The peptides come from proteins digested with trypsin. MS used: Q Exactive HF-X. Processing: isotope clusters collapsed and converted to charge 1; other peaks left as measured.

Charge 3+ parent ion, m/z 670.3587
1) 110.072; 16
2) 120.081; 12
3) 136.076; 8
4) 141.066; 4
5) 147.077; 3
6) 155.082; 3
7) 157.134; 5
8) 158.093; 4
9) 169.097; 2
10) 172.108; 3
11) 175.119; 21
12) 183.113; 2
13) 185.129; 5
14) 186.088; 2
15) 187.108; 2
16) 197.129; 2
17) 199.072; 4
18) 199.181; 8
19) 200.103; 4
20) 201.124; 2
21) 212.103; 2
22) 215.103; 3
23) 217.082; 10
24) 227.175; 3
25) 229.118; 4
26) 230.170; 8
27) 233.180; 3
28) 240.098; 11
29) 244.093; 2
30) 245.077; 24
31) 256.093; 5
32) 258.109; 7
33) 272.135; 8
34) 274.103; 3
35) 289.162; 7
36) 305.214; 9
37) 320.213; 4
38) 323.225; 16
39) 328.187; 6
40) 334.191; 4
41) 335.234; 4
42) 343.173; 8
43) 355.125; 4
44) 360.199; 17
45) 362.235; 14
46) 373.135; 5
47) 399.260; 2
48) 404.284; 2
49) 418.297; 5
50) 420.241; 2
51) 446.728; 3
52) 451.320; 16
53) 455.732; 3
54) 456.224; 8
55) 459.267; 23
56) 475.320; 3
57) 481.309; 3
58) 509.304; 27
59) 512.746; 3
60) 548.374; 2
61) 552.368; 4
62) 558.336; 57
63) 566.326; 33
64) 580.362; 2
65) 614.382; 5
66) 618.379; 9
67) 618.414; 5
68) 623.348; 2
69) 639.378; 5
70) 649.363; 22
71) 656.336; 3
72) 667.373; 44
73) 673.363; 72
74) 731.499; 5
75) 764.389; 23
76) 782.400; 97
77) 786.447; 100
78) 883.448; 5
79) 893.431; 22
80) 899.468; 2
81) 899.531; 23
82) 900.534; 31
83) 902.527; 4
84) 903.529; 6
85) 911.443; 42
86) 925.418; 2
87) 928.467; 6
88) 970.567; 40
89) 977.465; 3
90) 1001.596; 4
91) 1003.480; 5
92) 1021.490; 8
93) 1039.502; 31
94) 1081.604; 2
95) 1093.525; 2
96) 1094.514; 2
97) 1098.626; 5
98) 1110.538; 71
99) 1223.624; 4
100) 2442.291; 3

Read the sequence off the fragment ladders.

With m/z 670.3587 and charge 3+, the precursor has a neutral mass of 2008.054 Da.

y ions: C-terminus first, starting mass water plus a proton (19.018):
y1 175.119: +156.101 = R
y2 289.162: +114.043 = N
y3 360.199: +71.037 = A
y4 459.267: +99.068 = V
y5 558.336: +99.069 = V
y6 673.363: +115.027 = D
y7 786.447: +113.084 = L/I
y8 899.531: +113.084 = L/I
y9 970.567: +71.036 = A
y10 1098.626: +128.059 = Q
What is left from the last y ion to MH+: 910.44 = an unassigned stretch

b ions read from the N-terminal end; the starting point is a proton (1.007):
b1 362.235: +361.228 = G with the terminal +304.21
b2 509.304: +147.069 = F
b3 566.326: +57.022 = G
b4 667.373: +101.047 = T
b5 782.400: +115.027 = D
b6 911.443: +129.043 = E
b7 1039.502: +128.059 = Q
b8 1110.538: +71.036 = A
b9 1223.624: +113.086 = L/I

Result: [TMTpro]-GFGTDEQAIIDVVANR, 2008.055 Da (calculated). Note that the steps do not separate L from I.

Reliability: 0.99
Peak labels: 175.119 [y1 +R], 289.162 [y2 +N], 360.199 [y3 +A], 459.267 [y4 +V], 558.336 [y5 +V], 673.363 [y6 +D], 786.447 [y7 +I], 899.531 [y8 +I], 970.567 [y9 +A], 1098.626 [y10 +Q], 362.235 [b1 +[TMTpro]-G], 509.304 [b2 +F], 566.326 [b3 +G], 667.373 [b4 +T], 782.400 [b5 +D], 911.443 [b6 +E], 1039.502 [b7 +Q], 1110.538 [b8 +A], 1223.624 [b9 +I], 158.093 [y1-NH3], 272.135 [y2-NH3], 343.173 [y3-NH3], 656.336 [y6-NH3], 1081.604 [y10-NH3], 649.363 [b4-H2O], 764.389 [b5-H2O], 893.431 [b6-H2O], 1021.490 [b7-H2O], 481.309 [a2], 639.378 [a4], 883.448 [a6], 157.134 [AI-CO internal], 172.108 [QA-CO internal], 185.129 [AI internal], 186.088 [AN internal], 187.108 [DV-CO internal], 199.072 [TD-H2O internal], 199.181 [II-CO internal], 200.103 [QA internal], 201.124 [ID-CO internal], 215.103 [DV internal], 217.082 [TD internal], 227.175 [II internal], 229.118 [ID internal], 240.098 [EQ-H2O internal], 245.077 [DE internal], 256.093 [GTD-H2O internal], 258.109 [EQ internal], 274.103 [GTD internal], 328.187 [IDV internal], 355.125 [DEQ-H2O internal], 373.135 [DEQ internal], 120.081 [Imm-F], 305.214 [whole tag]